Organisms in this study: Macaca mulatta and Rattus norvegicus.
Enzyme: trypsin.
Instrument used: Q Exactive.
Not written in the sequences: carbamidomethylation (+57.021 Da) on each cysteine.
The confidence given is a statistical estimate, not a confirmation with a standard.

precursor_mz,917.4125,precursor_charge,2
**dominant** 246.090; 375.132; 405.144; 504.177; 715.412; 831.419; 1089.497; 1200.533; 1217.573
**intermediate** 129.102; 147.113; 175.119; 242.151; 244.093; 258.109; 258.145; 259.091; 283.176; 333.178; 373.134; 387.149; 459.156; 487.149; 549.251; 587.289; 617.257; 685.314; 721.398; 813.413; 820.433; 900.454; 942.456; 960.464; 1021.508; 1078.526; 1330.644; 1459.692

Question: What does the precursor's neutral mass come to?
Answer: Subtract 1.00728 from the m/z and multiply the result by 2: 1832.810 Da.

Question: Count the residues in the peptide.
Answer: The peptide has 16 residues.

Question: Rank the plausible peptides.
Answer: MNEEIQEEPGKSEGEK, probability 99%

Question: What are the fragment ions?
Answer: 129.102 y1-H2O+; 147.113 y1+; 242.151 int(IQ); 244.093 int(NE); 246.090 b2+; 258.109 int(QE); 258.145 y2-H2O+; 259.091 int(EE); 283.176 int(PGK); 333.178 y3+; 373.134 int(NEE); 375.132 b3+; 387.149 int(QEE); 487.149 b4-NH3+; 504.177 b4+; 549.251 y5+; 617.257 b5+; 813.413 y8-H2O+; 831.419 y8+; 942.456 y9-H2O+; 960.464 y9+; 1089.497 y10+; 1200.533 y11-NH3+; 1217.573 y11+; 1330.644 y12+; 1459.692 y13+

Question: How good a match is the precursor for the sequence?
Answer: Theoretical m/z = 917.4122, thus error = +0.3 ppm.

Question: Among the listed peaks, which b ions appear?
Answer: b2, b3, b4 and b5.